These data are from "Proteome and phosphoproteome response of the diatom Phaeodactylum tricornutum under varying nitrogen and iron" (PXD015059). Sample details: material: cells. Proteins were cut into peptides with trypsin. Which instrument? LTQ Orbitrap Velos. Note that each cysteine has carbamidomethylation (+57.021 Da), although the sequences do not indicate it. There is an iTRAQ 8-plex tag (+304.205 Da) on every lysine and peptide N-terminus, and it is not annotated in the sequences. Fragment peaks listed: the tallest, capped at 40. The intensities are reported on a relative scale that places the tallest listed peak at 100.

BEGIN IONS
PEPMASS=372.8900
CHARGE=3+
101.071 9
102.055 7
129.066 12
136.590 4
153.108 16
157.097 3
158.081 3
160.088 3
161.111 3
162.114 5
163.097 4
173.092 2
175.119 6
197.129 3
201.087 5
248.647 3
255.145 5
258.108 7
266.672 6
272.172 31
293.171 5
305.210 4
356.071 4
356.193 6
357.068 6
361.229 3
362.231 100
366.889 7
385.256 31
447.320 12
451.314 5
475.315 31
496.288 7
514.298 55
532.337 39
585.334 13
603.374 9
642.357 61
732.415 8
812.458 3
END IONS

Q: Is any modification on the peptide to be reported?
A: Nope.

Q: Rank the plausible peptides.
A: GIGAEIPR
Confidence: probable

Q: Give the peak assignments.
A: 362.23: b(1); 642.36: y(6); 514.30: y(4); 532.34: b(3); 272.17: y(2); 385.26: y(3); 475.32: b(2); 585.33: y(5); 129.07: int. GA; 447.32: a(2); 101.07: int. GA-28; 603.37: b(4); 732.42: b(5); 102.06: Imm-E; 366.89: parent-18^3; 258.11: int. GAE; 496.29: y(4)-18; 175.12: y(1); 201.09: int. AE; 255.15: y(2)-17; 293.17: y(5)^2; 305.21: cleaved tag; 136.59: y(2)^2; 248.65: y(4)-18^2; 173.09: int. AE-28

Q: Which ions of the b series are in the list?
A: b1, b2, b3, b4 and b5.

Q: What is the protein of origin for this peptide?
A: Uncharacterized protein (PHATRDRAFT_38299, B7G5H8), residues 38 to 45.

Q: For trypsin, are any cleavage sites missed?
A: The peptide contains none.

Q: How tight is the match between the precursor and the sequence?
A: The m/z should be 372.8941 in theory, so the error is -11.1 ppm.